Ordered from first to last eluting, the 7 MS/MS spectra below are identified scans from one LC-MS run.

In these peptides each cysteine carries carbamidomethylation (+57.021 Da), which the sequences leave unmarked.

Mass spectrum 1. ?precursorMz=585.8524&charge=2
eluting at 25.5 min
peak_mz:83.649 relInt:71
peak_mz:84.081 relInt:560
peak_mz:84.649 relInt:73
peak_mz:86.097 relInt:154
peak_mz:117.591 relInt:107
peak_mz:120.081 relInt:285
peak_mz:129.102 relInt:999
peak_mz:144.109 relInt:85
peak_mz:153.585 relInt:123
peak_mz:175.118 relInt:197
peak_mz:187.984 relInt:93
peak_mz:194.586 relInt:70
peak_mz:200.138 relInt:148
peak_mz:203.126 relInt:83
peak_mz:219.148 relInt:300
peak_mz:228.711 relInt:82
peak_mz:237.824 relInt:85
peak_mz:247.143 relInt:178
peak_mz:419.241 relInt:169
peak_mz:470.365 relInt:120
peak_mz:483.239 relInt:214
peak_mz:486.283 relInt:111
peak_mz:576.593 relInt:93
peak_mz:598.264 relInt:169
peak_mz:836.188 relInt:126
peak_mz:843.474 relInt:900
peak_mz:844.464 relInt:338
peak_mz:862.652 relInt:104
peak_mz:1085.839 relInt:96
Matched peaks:
- y(7), 843.474
- immonium K-NH3, 84.081
- y(1), 175.118
- y(3), 419.241
- immonium L/I, 86.097
- b(2), 200.138
- y(8)++, 486.283
Likeliest peptide: KAKPVIDMIR
Match probability: 90%
Other contenders: none found

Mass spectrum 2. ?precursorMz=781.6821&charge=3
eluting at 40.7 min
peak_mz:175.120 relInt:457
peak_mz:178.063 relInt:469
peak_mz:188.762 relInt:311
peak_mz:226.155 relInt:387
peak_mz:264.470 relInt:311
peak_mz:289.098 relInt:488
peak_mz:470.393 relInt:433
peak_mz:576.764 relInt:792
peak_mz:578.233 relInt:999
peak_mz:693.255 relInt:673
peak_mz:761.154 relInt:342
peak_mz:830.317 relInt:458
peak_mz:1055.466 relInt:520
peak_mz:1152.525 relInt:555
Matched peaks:
- y(5), 578.233
- y(10)++, 576.764
- y(6), 693.255
- y(10), 1152.525
- y(9), 1055.466
- b(2), 289.098
- y(7), 830.317
- y(1), 175.120
- PK internal, 226.155
Likeliest peptide: CQATFHVEFAPPKHDGACDR
Match probability: 90%
Other contenders: none found

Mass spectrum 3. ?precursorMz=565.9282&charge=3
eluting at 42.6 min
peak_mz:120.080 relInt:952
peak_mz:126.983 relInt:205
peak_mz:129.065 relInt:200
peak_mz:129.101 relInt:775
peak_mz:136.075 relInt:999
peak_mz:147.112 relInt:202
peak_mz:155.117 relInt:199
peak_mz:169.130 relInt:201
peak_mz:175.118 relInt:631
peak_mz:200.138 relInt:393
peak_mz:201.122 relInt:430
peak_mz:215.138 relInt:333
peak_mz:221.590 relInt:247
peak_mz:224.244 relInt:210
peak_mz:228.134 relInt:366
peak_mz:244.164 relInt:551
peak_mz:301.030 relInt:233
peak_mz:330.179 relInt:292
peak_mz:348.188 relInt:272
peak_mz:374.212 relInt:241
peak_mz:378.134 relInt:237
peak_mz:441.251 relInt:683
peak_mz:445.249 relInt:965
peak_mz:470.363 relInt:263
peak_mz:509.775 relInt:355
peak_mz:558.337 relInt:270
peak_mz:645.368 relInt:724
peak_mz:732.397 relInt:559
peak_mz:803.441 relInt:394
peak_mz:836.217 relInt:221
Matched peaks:
- y(4), 445.249
- y(6), 645.368
- y(1), 175.118
- y(7), 732.397
- y(8), 803.441
- y(5), 558.337
- y(3), 374.212
Likeliest peptide: GGASLEACM[+15.9949]ASSIAQAR
Match probability: 90%
Other contenders: none found

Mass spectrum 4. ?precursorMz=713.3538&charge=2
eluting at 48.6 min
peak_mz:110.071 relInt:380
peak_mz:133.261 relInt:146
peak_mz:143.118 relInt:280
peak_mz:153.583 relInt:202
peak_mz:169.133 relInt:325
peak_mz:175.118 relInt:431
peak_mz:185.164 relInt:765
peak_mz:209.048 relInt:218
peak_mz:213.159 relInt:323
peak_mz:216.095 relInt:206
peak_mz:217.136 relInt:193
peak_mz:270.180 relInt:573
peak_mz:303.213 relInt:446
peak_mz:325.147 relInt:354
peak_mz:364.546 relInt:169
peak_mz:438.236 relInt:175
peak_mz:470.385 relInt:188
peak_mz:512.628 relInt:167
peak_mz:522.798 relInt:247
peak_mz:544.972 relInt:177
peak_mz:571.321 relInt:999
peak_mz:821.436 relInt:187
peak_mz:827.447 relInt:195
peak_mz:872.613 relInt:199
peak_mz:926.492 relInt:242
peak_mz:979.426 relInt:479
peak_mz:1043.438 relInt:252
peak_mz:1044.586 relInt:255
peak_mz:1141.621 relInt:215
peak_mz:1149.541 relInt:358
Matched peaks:
- a(2), 185.164
- b(3), 270.180
- y(1), 175.118
- b(2), 213.159
- y(8), 1043.438
Likeliest peptide: VLGIVENM[+15.9949]SEYR
Match probability: 90%
Other contenders: none found

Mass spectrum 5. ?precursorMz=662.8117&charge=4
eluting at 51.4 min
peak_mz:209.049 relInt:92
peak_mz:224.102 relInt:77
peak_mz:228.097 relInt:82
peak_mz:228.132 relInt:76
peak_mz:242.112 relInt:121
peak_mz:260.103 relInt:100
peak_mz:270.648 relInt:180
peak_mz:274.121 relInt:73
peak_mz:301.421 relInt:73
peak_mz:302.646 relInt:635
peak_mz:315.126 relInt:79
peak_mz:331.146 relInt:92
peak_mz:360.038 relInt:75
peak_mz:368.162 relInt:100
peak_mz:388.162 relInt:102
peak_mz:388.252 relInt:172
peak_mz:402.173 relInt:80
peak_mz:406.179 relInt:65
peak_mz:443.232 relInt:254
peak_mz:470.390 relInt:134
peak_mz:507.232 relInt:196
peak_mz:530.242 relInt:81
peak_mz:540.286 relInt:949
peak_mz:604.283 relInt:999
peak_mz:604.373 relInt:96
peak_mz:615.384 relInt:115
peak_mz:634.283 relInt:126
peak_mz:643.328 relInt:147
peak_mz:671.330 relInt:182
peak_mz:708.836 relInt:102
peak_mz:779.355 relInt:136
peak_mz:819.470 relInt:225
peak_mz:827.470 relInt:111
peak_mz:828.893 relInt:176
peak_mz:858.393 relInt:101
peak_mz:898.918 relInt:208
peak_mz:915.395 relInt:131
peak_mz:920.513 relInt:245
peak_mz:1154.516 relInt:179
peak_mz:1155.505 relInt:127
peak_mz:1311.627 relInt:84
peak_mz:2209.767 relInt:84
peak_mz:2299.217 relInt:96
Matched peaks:
- y(6), 604.283
- y(6)-CH4SO, 540.286
- y(6)++, 302.646
- y(5)-CH4SO, 443.232
- b(17)-H2O++, 898.918
- y(5), 507.232
- y(7)-CH4SO, 671.330
- y(6)-CH4SO++, 270.648
- b(15)++, 828.893
- b(6), 643.328
- b(14)++, 779.355
- y(14)-H2O++, 708.836
- MQQ internal, 388.162
- y(7)++, 368.162
- b(5), 530.242
- b(4), 402.173
- b(3), 274.121
Likeliest peptide: AAMQQLPAEHHVEDVGTVMPGM[+15.9949]AGR
Match probability: 90%
Other contenders: none found
Likely also present: GSTSATGFNIGLAK, charge 2, m/z 662.35; its peaks: y(4) 388.252, y(6) 615.384, y(8) 819.470, y(9) 920.513

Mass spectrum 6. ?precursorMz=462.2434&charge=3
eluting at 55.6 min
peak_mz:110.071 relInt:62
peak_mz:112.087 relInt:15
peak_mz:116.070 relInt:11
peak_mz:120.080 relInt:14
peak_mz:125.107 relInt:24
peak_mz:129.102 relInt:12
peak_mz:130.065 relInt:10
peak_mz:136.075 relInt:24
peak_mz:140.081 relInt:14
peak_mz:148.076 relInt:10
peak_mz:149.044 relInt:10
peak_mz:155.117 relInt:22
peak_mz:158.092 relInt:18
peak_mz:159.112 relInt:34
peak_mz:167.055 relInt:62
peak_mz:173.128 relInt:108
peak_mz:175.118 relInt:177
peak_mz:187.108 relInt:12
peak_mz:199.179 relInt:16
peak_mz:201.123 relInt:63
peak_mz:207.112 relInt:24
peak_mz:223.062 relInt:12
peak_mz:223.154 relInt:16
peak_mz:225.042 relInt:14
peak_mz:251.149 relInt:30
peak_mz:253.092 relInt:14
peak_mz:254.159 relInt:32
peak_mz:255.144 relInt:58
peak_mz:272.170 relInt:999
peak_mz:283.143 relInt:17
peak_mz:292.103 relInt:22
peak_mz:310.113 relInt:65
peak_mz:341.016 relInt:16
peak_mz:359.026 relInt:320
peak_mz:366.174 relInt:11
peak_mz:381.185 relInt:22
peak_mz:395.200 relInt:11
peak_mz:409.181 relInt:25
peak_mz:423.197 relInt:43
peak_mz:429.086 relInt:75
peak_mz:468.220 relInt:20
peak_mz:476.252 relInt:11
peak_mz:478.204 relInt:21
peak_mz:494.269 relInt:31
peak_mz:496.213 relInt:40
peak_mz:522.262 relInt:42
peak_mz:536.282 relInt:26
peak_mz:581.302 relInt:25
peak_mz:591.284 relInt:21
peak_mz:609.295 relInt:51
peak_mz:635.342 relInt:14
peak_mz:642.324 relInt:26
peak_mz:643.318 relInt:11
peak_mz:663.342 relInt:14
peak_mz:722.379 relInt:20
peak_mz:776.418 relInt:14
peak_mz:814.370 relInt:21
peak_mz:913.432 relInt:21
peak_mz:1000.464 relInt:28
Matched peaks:
- y(2), 272.170
- y(1), 175.118
- a(2), 173.128
- GDH internal, 310.113
- b(2), 201.123
- immonium H, 110.071
- y(2)-NH3, 255.144
- b(6), 609.295
- GDHL internal, 423.197
- SV-CO internal, 159.112
- y(2)-H2O, 254.159
- HL internal, 251.149
- a(6), 581.302
- VGDH internal, 409.181
- immonium Y, 136.075
- b(6)-H2O, 591.284
- b(7), 722.379
- y(1)-NH3, 158.092
- HL-CO internal, 223.154
- immonium R-NH3, 112.087
- y(6), 776.418
- DH internal, 253.092
- y(5), 663.342
- SV internal, 187.108
- DHL internal, 366.174
Likeliest peptide: LSVGDHLLYDPR
Match probability: 90%
Other contenders: none found

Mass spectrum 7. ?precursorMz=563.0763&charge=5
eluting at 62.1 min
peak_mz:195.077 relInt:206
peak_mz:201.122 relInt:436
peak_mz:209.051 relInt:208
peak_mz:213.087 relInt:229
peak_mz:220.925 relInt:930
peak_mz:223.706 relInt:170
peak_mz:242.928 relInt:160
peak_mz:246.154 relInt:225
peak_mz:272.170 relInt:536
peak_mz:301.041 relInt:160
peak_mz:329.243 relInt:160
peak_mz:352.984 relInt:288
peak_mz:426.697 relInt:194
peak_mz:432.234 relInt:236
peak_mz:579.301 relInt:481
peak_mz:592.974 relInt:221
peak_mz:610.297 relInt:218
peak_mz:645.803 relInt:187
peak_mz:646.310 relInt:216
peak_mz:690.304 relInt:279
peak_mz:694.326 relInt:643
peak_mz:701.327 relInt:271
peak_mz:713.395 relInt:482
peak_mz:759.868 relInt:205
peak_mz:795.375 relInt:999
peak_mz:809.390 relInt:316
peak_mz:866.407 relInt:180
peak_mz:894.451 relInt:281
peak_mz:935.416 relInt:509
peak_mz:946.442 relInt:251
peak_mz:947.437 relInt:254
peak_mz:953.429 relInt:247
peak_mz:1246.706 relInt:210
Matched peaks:
- b(9)-H2O, 935.416
- y(7), 809.390
- y(13)-H2O++, 701.327
- y(8) isotope, 947.437
- y(8), 946.442
- b(9), 953.429
- y(11)++, 610.297
- y(12)++ isotope, 646.310
- y(14)++, 759.868
- y(12)++, 645.803
- b(8), 866.407
Likeliest peptide: TLNHGDDISLQVVEATTAHQQYGTGR
Match probability: 90%
Other contenders: none found

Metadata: Sample source (organism): Nitrospira moscoviensis. Recorded for this sample: run type: fraction series; strain: M-1; genome: NZ_CP011801.1; material: cells; medium: NOB mineral salts medium with nitrite; setting: membrane bioreactor, steady state; extract: soluble protein fraction, high pH reversed-phase fractionated; fraction: high pH fraction 5. Protein digestion was performed with trypsin. For these measurements the instrument was Q Exactive.